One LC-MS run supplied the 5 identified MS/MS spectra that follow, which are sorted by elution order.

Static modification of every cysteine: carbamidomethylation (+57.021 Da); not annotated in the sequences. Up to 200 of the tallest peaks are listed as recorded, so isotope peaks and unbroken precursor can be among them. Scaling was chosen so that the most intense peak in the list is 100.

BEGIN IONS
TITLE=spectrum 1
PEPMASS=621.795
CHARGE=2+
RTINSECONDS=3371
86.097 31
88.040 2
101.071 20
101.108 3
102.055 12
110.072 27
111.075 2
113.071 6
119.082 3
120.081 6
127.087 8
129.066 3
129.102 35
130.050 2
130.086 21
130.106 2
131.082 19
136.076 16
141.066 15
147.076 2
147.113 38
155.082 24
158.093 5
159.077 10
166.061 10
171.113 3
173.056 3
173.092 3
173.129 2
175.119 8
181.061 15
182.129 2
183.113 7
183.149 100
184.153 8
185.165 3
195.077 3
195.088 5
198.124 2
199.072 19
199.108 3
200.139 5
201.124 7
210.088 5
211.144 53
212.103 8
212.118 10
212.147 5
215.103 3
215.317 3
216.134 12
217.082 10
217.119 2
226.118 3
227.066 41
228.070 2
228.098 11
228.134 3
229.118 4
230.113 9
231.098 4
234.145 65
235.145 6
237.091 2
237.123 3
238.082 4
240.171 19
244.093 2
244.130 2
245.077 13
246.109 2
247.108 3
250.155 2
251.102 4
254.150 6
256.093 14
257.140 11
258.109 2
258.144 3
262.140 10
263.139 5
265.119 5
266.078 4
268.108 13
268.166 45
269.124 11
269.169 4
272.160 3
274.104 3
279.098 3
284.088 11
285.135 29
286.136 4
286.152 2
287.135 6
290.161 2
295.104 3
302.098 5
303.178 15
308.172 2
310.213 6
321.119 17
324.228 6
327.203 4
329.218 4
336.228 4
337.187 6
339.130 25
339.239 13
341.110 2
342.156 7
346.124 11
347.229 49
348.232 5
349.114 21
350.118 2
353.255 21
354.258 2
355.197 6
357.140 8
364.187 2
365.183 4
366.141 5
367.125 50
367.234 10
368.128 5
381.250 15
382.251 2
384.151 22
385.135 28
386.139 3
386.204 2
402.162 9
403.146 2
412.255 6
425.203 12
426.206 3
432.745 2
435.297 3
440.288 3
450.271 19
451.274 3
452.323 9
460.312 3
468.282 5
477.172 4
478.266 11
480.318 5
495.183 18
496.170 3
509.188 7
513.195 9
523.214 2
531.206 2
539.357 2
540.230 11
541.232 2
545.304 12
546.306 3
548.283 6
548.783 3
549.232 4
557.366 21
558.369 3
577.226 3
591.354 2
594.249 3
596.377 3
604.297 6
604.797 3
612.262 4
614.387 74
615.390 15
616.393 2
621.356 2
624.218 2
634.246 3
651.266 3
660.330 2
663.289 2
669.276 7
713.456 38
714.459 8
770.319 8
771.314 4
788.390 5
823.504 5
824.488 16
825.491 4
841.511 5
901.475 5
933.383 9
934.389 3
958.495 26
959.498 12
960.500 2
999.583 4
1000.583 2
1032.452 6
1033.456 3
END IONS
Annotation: 147.113: y_1, 262.140: y_2, 425.203: y_3, 540.230: y_4, 669.276: y_5, 770.319: y_6, 933.383: y_7, 1032.452: y_8, 211.144: b_2, 310.213: b_3, 129.102: y_1-18, 130.086: y_1-17, 244.130: y_2-18, 651.266: y_5-18, 183.149: a_2, 346.124: internal TED, 364.187: internal VYT, 509.188: internal YTED, 86.097: imm. L/I, 88.040: imm. D, 101.108: imm. K, 102.055: imm. E, 136.076: imm. Y, 130.106: y_1-18 isotope, 184.153: a_2 isotope, 212.147: b_2 isotope, 426.206: y_3 isotope, 541.232: y_4 isotope, 934.389: y_7 isotope, 1033.456: y_8 isotope
Candidate: PIVYTEDYDK - 98%

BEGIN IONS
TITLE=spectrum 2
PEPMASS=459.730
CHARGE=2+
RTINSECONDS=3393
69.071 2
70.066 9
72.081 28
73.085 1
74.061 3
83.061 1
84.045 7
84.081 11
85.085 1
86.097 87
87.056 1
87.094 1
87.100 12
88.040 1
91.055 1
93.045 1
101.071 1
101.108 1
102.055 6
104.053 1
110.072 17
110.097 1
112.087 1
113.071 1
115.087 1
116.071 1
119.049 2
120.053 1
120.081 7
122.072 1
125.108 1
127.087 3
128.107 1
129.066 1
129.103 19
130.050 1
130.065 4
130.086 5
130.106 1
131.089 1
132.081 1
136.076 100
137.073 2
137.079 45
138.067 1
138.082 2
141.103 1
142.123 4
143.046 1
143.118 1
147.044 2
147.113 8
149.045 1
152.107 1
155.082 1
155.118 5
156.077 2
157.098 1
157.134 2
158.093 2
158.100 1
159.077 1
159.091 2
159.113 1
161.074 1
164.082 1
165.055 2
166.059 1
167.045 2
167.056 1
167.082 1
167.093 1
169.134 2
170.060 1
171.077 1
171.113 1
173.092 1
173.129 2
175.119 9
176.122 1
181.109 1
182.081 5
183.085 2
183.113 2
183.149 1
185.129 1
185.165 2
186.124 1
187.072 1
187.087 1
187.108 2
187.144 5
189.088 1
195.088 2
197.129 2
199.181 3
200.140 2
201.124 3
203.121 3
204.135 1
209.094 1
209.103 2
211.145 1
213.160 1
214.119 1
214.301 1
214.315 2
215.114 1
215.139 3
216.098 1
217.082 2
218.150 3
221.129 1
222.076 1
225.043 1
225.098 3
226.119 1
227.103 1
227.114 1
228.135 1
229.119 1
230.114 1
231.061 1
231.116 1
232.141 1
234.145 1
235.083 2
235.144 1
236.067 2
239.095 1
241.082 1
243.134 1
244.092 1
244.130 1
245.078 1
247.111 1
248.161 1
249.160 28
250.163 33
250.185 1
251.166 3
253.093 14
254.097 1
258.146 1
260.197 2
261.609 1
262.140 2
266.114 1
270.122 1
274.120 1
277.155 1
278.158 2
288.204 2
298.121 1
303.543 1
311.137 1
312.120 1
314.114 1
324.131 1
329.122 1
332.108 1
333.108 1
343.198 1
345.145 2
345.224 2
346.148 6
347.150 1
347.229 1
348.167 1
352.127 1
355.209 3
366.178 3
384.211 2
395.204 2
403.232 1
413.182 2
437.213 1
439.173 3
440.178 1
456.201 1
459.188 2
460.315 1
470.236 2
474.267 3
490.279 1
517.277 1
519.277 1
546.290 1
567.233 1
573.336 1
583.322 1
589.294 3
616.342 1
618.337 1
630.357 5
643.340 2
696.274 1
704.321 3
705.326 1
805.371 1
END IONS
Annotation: 175.119: y_1, 232.141: y_2, 345.224: y_3, 474.267: y_4, 589.294: y_5, 704.321: y_6, 805.371: y_7, 215.139: b_2, 158.093: y_1-17, 215.114: y_2-17, 197.129: b_2-18, 187.144: a_2, 332.108: internal TDD, 74.061: imm. T, 84.045: imm. E-18, 86.097: imm. L/I, 88.040: imm. D, 102.055: imm. E, 112.087: imm. R-17, 87.100: imm. L/I isotope, 176.122: y_1 isotope, 705.326: y_6 isotope
Candidate: LTDDELGR - 85%

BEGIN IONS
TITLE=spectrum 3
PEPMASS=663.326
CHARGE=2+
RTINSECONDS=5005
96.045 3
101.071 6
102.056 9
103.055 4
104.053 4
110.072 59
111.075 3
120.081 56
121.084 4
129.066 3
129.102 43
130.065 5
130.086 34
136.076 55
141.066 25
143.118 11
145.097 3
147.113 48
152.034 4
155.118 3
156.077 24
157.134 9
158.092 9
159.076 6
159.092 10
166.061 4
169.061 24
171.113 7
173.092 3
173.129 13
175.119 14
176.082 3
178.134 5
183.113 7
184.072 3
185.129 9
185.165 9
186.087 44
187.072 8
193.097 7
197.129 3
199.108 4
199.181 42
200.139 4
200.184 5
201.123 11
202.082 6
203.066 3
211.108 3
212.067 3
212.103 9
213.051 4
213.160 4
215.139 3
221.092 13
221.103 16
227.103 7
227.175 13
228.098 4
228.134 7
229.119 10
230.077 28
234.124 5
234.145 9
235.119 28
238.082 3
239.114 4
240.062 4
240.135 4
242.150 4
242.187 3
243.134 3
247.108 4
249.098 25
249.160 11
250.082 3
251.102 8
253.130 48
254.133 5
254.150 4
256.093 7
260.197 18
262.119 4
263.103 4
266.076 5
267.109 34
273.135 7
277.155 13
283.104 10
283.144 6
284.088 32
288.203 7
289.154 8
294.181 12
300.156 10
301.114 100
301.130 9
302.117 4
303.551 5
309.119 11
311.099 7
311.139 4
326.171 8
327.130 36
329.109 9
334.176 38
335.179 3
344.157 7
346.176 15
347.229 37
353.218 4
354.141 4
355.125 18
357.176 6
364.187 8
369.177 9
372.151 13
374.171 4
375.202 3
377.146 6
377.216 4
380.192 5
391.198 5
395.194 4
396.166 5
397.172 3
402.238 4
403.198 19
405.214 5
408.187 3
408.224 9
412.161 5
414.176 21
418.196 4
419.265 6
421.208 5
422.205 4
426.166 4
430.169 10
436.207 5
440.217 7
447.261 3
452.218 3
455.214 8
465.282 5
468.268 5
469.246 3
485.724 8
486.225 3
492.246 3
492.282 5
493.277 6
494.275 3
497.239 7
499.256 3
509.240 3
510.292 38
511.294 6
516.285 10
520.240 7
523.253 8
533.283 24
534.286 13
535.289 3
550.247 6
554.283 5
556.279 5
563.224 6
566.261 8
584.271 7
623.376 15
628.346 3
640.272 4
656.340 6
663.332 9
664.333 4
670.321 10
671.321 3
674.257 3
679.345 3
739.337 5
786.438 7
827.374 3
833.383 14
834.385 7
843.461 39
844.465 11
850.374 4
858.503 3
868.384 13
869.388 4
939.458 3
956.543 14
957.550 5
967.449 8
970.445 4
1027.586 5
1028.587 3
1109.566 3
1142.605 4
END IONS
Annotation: 147.113: y_1, 294.181: y_2, 408.224: y_3, 523.253: y_4, 670.321: y_5, 833.383: y_6, 970.445: y_7, 485.724: y_7^2+, 550.247: y_8^2+, 227.175: b_2, 493.277: b_4, 656.340: b_5, 129.102: y_1-18, 130.086: y_1-17, 277.155: y_2-17, 391.198: y_3-17, 408.187: y_6-18^2+, 199.181: a_2, 465.282: a_4, 628.346: a_5, 663.332: precursor^2+, 377.146: internal FDN, 380.192: internal IEH, 412.161: internal EHY-18, 426.166: internal YFD, 430.169: internal EHY, 563.224: internal HYFD, 102.056: imm. E, 110.072: imm. H, 120.081: imm. F, 136.076: imm. Y, 111.075: imm. H isotope, 121.084: imm. F isotope, 200.184: a_2 isotope, 486.225: y_7^2+ isotope, 671.321: y_5 isotope, 834.385: y_6 isotope
Candidate: LIEHYFDNFK - 95%

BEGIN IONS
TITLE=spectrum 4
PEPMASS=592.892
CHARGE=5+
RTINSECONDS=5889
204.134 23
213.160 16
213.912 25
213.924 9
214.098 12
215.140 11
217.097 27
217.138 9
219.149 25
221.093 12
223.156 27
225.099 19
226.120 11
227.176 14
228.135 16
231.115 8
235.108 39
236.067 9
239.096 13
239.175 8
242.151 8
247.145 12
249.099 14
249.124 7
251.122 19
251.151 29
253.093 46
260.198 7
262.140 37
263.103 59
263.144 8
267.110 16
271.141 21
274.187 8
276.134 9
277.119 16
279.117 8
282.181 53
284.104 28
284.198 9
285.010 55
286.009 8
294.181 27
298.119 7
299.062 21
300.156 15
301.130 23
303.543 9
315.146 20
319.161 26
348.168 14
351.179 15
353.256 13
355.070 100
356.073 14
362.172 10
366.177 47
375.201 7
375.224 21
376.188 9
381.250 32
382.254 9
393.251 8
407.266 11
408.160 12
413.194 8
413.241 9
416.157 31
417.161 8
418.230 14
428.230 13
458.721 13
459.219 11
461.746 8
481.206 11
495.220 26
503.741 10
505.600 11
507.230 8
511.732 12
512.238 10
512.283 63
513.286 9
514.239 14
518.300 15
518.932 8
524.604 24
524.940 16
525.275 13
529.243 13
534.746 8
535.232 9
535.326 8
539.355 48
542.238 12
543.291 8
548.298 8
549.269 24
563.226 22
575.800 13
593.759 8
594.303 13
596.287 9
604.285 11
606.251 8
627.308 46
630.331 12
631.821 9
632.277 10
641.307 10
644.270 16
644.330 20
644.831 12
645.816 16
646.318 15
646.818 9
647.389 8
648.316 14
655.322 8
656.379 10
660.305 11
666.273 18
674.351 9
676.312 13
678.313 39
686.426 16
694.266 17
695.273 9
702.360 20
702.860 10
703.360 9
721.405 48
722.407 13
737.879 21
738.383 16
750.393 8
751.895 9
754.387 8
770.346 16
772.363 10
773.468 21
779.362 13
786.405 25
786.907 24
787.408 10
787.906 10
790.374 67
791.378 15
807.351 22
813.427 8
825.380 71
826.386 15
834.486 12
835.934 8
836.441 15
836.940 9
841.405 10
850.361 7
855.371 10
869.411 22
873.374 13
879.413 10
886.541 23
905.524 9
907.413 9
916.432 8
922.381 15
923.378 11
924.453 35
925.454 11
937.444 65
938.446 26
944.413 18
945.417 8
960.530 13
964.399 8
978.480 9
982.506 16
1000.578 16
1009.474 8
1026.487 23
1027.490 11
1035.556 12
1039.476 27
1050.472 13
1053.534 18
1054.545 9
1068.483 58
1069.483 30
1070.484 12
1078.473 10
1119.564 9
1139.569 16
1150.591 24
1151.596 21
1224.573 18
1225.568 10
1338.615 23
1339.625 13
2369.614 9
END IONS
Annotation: 262.140: y_2, 375.224: y_3, 512.283: y_4, 627.308: y_5, 790.374: y_6, 937.444: y_7, 1068.483: y_8, 534.746: y_8^2+, 1224.573: y_10, 1338.615: y_11, 221.093: b_2, 772.363: y_6-18, 1050.472: y_8-18, 263.144: y_2 isotope, 513.286: y_4 isotope, 791.378: y_6 isotope, 938.446: y_7 isotope, 1069.483: y_8 isotope, 1070.484: y_8 2nd isotope, 1225.568: y_10 isotope, 1339.625: y_11 isotope
Candidate: GYPAIVFQHEIDHLNGVMFYDHIDK picked at isotope +2 - 85%

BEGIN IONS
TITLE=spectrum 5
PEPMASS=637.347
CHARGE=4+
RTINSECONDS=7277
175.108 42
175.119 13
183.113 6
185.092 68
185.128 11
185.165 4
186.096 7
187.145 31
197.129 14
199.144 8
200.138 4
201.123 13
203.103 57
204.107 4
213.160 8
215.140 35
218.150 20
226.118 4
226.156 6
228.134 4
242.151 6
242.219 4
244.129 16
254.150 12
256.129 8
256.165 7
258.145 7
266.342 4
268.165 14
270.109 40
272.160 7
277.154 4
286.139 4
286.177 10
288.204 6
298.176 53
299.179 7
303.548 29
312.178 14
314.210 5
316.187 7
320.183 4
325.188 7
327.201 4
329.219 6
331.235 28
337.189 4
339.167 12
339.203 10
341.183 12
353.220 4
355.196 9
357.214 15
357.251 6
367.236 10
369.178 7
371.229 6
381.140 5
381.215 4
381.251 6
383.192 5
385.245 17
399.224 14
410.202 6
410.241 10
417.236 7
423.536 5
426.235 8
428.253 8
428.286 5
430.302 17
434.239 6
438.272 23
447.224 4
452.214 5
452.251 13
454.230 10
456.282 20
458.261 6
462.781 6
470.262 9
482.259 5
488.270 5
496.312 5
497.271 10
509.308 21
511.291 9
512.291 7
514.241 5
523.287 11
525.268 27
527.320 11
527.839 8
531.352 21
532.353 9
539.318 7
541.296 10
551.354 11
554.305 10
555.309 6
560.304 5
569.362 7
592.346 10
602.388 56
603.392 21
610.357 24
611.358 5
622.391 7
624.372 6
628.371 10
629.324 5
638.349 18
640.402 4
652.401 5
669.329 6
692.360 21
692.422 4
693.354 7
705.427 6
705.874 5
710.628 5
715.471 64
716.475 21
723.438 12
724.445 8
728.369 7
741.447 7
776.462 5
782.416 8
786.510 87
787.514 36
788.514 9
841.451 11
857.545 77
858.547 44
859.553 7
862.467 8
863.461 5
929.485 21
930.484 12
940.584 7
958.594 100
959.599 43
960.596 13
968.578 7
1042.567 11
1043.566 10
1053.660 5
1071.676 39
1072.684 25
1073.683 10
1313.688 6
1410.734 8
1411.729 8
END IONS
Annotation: 175.119: y_1, 312.178: y_2, 554.305: y_4, 669.329: y_5, 782.416: y_6, 929.485: y_7, 1042.567: y_8, 381.215: y_9^3+, 1313.688: y_11, 1410.734: y_12, 705.874: y_12^2+, 270.109: b_3, 383.192: b_4, 454.230: b_5, 525.268: b_6, 355.196: a_4, 426.235: a_5, 497.271: a_6, 555.309: y_4 isotope, 930.484: y_7 isotope, 1043.566: y_8 isotope, 1411.729: y_12 isotope
Candidate: PGDLAAILSGLQPGDVLFIDEIHR - 90%

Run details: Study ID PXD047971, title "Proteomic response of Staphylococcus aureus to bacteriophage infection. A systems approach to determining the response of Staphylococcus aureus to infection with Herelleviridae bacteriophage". The sample material stems from Staphylococcus aureus. Cells were lysed with lysostaphin and deoxycholate, reduced with TCEP, alkylated with chloroacetamide, precipitated with chloroform-methanol, digested with trypsin and desalted on C18. Analysis was by nanoLC reversed-phase C18 on a Q Exactive HF-X with nano-ESI. Experimental condition: strain: SA191REV (sequence type 239); material: cells; medium: LB. Digestion enzyme: trypsin.